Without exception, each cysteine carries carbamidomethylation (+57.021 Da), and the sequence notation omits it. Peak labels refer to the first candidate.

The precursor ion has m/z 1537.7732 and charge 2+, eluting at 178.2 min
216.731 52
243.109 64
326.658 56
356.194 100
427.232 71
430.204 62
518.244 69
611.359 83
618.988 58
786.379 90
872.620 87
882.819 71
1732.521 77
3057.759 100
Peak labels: 243.109 b(2); 356.194 b(3); 427.232 b(4); 611.359 b(6)
Peptide call: NQLALATWTIQGVANALSGDIWNIDNEF, weak, 60%; or anything else, weak, 40%

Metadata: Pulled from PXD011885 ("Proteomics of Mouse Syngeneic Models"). The specimen is from Mus musculus. Sample details: strain: MC38; tumor type: colorectal cancer; extract: membrane-enriched fraction. enzyme=trypsin. These are HCD spectra acquired on Q Exactive.